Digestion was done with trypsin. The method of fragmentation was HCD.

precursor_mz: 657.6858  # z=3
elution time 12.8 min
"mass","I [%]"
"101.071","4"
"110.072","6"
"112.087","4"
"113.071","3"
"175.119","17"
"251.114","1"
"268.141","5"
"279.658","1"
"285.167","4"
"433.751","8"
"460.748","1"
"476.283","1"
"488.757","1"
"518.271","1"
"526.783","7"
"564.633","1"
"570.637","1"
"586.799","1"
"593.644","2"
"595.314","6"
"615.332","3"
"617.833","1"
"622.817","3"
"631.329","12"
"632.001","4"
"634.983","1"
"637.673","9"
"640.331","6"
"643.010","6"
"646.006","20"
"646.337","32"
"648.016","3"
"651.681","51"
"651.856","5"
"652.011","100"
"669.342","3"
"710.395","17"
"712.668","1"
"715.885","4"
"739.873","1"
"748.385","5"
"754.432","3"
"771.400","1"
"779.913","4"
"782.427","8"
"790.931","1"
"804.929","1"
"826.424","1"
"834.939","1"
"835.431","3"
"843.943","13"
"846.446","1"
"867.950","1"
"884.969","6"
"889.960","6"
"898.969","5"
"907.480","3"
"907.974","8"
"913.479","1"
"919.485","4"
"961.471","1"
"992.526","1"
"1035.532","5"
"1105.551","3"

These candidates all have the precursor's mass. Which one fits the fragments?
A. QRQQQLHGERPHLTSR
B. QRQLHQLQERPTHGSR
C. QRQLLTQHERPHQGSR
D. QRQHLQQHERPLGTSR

QRQQQLHGERPHLTSR, candidate A.

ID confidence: 99%
Annotated peaks:
a1: 101.071
immonium H: 110.072
immonium R-NH3: 112.087
y1: 175.119
b2-NH3: 268.141
b2: 285.167
y7++: 433.751
y4: 476.283
b8++: 488.757
y9-NH3++: 518.271
y9++: 526.783
y10-NH3++: 586.799
y10++: 595.314
b10-NH3++: 622.817
b10++: 631.329
prec-H2O+++: 651.681
y11++: 651.856
prec-NH3+++: 652.011
b5: 669.342
y6: 710.395
y12++: 715.885
b12-NH3++: 739.873
b12++: 748.385
a6: 754.432
y13-NH3++: 771.400
y13++: 779.913
b6: 782.427
b13++: 804.929
y14-H2O++: 834.939
y14-NH3++: 835.431
y14++: 843.943
b14-H2O++: 846.446
b15-H2O++: 889.960
b15++: 898.969
y15-NH3++: 913.479
b7: 919.485
y9-NH3: 1035.532
b9: 1105.551